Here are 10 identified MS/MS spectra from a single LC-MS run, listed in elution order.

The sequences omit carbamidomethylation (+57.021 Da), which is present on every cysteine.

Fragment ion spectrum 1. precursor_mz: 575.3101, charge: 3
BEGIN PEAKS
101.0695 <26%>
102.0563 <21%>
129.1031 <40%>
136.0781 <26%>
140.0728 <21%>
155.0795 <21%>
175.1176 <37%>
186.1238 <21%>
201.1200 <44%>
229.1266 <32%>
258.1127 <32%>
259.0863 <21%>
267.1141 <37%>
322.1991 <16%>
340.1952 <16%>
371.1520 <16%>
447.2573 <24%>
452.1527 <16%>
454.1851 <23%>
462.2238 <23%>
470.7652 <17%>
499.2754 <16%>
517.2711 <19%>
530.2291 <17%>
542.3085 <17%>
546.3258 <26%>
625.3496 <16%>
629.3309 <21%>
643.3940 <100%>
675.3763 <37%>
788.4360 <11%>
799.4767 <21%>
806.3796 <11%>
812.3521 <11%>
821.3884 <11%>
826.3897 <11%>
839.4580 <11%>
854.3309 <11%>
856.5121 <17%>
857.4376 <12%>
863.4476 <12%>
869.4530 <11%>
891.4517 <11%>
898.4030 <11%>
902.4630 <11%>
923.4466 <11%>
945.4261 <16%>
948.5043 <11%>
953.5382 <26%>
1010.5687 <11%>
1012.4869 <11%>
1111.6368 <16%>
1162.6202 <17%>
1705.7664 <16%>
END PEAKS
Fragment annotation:
101.07,a2
102.06,immonium E
175.12,y1
258.11,b3
322.20,y6^2
546.33,y5
643.39,y6
799.48,y8
839.46,y9-NH3
856.51,y9
953.54,y10
1010.57,y11
1111.64,y12
Candidate sequences:
#1 GAEAANVTGPGGVPVKGSR (almost certain, 99%)
Mods: none
Theoretical neutral mass: 1722.9013 Da
Order not shown by the fragments: G1-E3, A4-V7, G12-V13, V15-S18

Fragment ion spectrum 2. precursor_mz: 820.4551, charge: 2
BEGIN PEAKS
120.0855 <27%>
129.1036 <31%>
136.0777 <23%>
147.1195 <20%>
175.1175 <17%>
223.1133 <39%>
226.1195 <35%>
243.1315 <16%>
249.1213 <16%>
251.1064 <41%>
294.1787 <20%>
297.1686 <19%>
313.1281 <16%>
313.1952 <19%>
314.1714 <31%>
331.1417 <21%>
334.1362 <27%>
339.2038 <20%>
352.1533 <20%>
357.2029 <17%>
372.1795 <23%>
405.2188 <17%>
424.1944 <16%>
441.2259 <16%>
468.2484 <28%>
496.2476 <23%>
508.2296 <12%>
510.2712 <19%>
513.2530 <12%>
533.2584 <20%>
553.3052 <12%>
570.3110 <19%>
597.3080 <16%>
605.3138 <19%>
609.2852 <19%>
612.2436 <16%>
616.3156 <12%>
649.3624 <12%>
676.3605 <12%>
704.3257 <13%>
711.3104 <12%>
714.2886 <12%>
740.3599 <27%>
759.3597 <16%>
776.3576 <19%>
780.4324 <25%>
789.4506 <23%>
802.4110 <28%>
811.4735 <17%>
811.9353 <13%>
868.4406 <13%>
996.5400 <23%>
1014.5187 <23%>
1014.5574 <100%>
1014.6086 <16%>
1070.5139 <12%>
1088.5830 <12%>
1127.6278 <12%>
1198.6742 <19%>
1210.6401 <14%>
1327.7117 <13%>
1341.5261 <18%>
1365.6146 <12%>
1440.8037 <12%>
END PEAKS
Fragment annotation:
314.17,ALE internal
339.20,LPQ internal
496.25,b5-NH3
605.31,y6
676.36,y7
789.45,y8
811.94,prec-NH3^2
996.54,y10-H2O
1014.56,y10
1127.63,y11
1198.67,y12
1327.71,y13
1440.80,y14
Candidate sequences:
#1 QALEALPQLASGADKK (almost certain, 99%)
Mods: none
Theoretical neutral mass: 1638.8941 Da
Order not shown by the fragments: Q1-A2, P7-Q8, S11-K16

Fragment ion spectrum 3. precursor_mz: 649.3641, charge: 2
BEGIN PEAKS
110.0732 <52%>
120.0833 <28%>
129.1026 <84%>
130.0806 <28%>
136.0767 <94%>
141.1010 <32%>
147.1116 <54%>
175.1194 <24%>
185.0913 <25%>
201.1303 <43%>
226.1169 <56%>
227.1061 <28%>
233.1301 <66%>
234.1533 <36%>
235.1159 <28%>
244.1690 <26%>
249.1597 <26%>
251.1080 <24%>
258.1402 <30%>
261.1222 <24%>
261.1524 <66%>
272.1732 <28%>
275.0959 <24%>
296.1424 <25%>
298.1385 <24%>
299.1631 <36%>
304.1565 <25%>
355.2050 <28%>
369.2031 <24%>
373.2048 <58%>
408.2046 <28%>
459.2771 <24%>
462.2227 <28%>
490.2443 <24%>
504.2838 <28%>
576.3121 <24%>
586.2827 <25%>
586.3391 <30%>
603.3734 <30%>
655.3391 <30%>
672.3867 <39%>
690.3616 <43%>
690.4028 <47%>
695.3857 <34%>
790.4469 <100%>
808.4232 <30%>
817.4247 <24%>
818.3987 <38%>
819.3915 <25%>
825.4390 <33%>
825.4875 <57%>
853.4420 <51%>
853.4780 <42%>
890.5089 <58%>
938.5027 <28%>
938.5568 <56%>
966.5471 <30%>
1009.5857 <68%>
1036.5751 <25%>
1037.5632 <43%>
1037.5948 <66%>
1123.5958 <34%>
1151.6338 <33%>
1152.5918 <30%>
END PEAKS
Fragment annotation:
120.08,immonium F
129.10,y1-H2O
136.08,immonium Y
147.11,y1
261.15,y2
373.20,b3-H2O
504.28,b4
576.31,b10^2
586.34,b5-NH3
672.39,b6-H2O
690.40,b6
695.39,y6
853.44,b7
890.51,y8-NH3
966.55,b8
1036.58,y9-H2O
1037.56,b9
1123.60,y10-H2O
1151.63,b10
Candidate sequences:
#1 RSFLVSYIANK (almost certain, 99%)
Mods: none
Theoretical neutral mass: 1296.7190 Da
Order not shown by the fragments: R1-L4

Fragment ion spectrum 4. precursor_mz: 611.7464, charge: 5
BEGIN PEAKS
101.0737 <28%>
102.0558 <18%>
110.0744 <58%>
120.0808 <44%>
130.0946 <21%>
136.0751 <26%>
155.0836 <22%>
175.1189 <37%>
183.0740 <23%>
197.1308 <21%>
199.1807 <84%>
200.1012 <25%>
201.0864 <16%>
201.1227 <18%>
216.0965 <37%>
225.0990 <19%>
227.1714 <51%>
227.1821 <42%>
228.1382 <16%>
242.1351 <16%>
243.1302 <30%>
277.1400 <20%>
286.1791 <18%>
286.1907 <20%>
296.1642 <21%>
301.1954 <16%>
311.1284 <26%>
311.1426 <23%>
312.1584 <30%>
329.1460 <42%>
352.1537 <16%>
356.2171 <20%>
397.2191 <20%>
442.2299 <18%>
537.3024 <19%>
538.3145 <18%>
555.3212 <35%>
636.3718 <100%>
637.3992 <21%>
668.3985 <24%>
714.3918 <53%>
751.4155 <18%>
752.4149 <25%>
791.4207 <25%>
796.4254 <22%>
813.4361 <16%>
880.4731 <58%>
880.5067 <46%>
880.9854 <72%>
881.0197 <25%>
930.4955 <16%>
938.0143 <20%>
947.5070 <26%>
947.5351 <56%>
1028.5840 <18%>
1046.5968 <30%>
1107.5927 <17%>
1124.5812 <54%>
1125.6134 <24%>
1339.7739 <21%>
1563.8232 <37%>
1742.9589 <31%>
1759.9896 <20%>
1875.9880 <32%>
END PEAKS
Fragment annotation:
102.06,immonium E
136.08,immonium Y
175.12,y1
199.18,a2
216.10,TGG internal
227.17,b2
286.19,y2-NH3
329.15,EAQ internal
356.22,b3
442.23,LEAQ internal
537.30,b5-H2O
555.32,b5
636.37,y5
668.40,b6
751.42,y6
796.43,y22^3
880.47,y15^2
930.50,y8-NH3
938.01,y16^2
947.54,y8
1028.58,y9-H2O
1046.60,y9
1339.77,y11
1563.82,y13
1742.96,y15-NH3
1759.99,y15
Candidate sequences:
#1 LLEAQIATGGIIDPVHSHRVPVDVAYKR (highly likely, 90%)
Mods: none
Theoretical neutral mass: 3053.6774 Da
Order not shown by the fragments: A4-Q5, A7-I12, P14-V15, H16-S17, H18-R19, P21-V22, V24-K27

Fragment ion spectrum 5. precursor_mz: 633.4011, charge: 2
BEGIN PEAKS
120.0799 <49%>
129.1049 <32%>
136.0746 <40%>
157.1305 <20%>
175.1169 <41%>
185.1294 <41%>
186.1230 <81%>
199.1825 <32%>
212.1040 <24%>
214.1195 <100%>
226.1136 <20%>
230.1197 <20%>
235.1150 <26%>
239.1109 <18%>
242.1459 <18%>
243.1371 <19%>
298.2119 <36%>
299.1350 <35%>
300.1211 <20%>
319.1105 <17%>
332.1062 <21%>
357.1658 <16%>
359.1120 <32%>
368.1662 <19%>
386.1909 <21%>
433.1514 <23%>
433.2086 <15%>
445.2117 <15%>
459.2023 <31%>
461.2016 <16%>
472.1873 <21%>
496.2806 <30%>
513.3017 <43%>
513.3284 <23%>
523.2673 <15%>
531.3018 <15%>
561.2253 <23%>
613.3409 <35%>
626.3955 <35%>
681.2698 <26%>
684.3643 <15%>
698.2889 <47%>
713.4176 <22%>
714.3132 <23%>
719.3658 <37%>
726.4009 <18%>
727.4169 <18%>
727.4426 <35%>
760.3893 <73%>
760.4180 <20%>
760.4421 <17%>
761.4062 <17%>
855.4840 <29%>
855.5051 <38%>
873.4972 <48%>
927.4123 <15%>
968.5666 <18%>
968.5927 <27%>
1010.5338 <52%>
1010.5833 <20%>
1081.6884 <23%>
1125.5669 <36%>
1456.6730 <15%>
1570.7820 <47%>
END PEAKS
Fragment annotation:
157.13,a2
175.12,y1
185.13,b2
298.21,b3
496.28,y4-NH3
626.40,y5
727.44,y6
855.51,y7
968.59,y8
1081.69,y9
Candidate sequences:
#1 AIILQTLPQLR (almost certain, 99%)
Mods: none
Theoretical neutral mass: 1264.7867 Da
Order not shown by the fragments: A1-I2, L7-L10

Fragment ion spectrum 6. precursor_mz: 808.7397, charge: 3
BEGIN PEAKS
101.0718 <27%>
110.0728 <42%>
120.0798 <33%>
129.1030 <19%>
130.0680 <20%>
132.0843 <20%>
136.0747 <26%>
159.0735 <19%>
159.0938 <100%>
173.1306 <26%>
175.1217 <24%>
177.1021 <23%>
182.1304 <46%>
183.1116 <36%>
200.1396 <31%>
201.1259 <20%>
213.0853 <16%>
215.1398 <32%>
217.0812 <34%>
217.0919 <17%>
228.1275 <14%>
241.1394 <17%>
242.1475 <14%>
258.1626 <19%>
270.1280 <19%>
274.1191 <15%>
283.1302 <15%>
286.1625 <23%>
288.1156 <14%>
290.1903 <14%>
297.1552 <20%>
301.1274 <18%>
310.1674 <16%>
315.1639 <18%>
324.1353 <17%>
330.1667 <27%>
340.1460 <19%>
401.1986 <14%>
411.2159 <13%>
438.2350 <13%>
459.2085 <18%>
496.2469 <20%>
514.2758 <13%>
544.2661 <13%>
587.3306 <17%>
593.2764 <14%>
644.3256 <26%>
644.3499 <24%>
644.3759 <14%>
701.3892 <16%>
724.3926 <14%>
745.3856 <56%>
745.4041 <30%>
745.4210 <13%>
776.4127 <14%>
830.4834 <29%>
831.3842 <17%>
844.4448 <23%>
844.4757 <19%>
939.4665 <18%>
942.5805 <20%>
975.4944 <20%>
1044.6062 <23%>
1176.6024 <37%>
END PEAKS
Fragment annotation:
120.08,immonium F
175.12,y1
215.14,b2
330.17,b3
401.20,b4
587.33,y6
644.35,y7
745.40,y8
844.48,y9
939.47,b18-NH3^2
975.49,y10
1176.60,b11
Candidate sequences:
#1 ITDAIKFDTGNLCMVTGGANLGR (highly likely, 90%)
Mods: only the fixed ones
Theoretical neutral mass: 2423.1937 Da
Order not shown by the fragments: I1-T2, I5-N11, L12-C13, G18-G22

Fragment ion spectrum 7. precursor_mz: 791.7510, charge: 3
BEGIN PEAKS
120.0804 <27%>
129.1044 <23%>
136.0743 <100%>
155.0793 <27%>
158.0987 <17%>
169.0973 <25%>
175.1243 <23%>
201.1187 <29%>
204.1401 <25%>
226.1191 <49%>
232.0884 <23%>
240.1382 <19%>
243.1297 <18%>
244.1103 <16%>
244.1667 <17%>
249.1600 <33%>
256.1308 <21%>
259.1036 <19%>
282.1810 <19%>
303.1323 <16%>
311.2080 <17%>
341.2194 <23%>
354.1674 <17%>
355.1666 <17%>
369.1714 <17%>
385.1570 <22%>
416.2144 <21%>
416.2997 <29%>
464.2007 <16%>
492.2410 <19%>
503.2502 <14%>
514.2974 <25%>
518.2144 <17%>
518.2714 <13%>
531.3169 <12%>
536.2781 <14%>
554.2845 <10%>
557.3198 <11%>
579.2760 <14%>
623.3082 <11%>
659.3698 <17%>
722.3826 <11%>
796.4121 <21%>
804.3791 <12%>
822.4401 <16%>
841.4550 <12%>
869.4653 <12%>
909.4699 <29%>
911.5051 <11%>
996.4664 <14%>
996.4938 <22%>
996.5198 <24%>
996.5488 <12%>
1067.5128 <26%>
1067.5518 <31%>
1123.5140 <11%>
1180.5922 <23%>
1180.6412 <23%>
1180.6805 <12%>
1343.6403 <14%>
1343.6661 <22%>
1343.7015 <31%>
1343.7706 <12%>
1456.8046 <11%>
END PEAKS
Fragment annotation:
136.07,immonium Y
226.12,GPA internal
249.16,a2
282.18,PAI internal
303.13,SSGA internal
416.30,y3
514.30,y4-NH3
531.32,y4
822.44,y6
909.47,y7
996.52,y8
1067.55,y9
1180.64,y10
1343.70,y11
1456.80,y12
Candidate sequences:
#1 YLGPAISSGAIYLASSYQDKLR (highly likely, 90%)
Mods: none
Theoretical neutral mass: 2372.2376 Da
Order not shown by the fragments: Y1-A10, Y17-Q18, K20-R22

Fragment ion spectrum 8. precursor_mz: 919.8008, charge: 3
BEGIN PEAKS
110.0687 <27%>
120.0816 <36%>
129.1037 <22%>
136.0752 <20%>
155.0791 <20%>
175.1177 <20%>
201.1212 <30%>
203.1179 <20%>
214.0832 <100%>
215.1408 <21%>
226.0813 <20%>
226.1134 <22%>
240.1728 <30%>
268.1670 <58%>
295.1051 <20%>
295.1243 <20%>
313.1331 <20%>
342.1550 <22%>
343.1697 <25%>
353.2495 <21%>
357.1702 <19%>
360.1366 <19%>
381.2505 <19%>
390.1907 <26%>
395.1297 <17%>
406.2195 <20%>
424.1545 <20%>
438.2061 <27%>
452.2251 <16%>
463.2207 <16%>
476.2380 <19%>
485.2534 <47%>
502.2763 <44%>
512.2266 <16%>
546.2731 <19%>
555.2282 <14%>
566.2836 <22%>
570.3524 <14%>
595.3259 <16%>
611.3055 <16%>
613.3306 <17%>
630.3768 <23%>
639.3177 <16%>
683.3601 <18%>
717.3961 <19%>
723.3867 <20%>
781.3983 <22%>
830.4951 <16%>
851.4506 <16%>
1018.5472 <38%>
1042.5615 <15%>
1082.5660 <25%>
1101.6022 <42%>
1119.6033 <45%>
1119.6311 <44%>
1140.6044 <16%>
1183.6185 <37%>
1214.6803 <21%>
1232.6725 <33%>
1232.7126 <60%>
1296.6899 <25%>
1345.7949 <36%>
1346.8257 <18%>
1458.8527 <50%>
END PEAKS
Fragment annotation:
120.08,immonium F
175.12,y1
424.15,b3
502.28,y4-CH4SO
566.28,y4
630.38,y5-CH4SO
781.40,y6
1082.57,y9
1101.60,y21-H2O^2
1183.62,y10
1296.69,y11
Candidate sequences:
#1 FM[+15.9949]ENQGASSPGILILTTSLSKPFM[+15.9949]R (highly likely, 90%)
Mods: oxidation on M2 and oxidation on M24
Theoretical neutral mass: 2756.3877 Da
Order not shown by the fragments: F1-E3, N4-I14, T17-L19, S20-K21, P22-M24

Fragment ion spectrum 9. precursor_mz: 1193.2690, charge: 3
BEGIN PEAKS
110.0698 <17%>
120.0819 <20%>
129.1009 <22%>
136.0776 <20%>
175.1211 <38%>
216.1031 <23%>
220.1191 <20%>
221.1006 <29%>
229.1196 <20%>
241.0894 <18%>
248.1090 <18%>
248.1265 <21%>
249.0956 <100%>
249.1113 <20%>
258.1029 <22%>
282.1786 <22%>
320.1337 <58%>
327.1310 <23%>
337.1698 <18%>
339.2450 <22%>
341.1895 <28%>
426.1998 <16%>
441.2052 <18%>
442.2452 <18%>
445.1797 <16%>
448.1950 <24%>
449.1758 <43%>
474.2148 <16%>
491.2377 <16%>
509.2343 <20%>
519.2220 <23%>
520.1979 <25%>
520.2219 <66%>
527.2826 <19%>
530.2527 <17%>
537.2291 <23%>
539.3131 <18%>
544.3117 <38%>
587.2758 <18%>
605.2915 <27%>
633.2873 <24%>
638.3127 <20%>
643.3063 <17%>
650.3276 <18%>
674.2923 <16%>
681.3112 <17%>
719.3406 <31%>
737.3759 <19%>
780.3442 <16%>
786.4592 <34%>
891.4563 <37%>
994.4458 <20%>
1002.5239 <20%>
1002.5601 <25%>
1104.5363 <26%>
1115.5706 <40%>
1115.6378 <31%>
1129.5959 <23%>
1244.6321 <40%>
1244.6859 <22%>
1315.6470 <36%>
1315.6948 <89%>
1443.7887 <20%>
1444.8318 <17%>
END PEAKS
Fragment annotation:
110.07,immonium H
175.12,y1
229.12,VE internal
249.10,b2-NH3
320.13,b3-NH3
448.20,b4-H2O
449.18,b4-NH3
519.22,b5-H2O
520.22,b5-NH3
544.31,y4
633.29,b6-NH3
650.33,b6
719.34,b7-H2O
786.46,y6
994.45,b9
1002.52,y8
1244.63,y10
1315.69,y11
1443.79,y12
Candidate sequences:
#1 QHAEALSQEQSITDSAVEPLKAELSELEQQIR (highly likely, 90%)
Mods: none
Theoretical neutral mass: 3576.7907 Da
Order not shown by the fragments: Q1-L6, S7-E9, Q10-L20, E23-L24, S25-E26, L27-E28, Q29-I31

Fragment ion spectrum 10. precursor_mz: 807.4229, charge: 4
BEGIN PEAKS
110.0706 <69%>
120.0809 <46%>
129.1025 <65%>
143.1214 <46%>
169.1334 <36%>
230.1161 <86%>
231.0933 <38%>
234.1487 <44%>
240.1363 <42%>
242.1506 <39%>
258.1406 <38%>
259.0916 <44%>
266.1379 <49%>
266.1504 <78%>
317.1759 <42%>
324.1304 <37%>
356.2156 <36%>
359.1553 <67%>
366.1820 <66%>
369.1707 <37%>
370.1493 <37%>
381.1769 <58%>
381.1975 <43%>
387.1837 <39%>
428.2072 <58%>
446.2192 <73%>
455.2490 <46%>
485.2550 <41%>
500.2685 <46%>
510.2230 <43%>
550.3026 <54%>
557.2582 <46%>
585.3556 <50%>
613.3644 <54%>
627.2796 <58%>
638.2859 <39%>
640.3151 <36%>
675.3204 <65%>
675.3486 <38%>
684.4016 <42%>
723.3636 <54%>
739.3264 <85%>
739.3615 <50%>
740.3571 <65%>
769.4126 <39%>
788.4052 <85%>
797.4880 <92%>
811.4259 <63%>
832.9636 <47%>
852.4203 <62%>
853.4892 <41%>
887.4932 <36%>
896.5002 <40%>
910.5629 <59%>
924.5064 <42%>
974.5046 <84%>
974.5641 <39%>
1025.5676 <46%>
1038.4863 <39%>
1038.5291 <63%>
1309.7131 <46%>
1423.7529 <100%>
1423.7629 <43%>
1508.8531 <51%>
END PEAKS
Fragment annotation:
110.07,immonium H
120.08,immonium F
129.10,y1-H2O
234.15,y2
240.14,b2-H2O
258.14,b2
359.16,TQE internal
369.17,b3-H2O
381.18,y3
387.18,b3
500.27,b4
510.22,y4
613.36,b5
638.29,y5
684.40,b6
723.36,y13-H2O^2
739.33,y6
797.49,b7
832.96,b14^2
852.42,y7
910.56,b8
1025.57,b9
1038.53,y9
1309.71,b11
1423.75,b25^2
1423.76,b12
Candidate sequences:
#1 KEELIAILDHFNIQVDNPVSVLTQEM[+15.9949]SK (almost certain, 99%)
Mods: oxidation on M26
Theoretical neutral mass: 3225.6591 Da
Order not shown by the fragments: K1-E2, H10-F11, I13-Q14, V15-V19, S20-V21, S27-K28

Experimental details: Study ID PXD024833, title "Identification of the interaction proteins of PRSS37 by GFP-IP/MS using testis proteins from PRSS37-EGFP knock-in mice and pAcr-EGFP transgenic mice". This one is from Mus musculus. The study seeks interaction partners of the testis serine protease PRSS37. GFP immunoprecipitations from testis lysates of PRSS37-EGFP knock-in heterozygous mice (three) were compared with those from pAcr-EGFP transgenic mice (three), which served as negative controls for nonspecific binding to anti-GFP beads. Sample details: material: testis; genotype: PRSS37-EGFP knock-in heterozygous; extract: anti-GFP immunoprecipitation. The protease here was trypsin. Instrument used: TripleTOF 5600.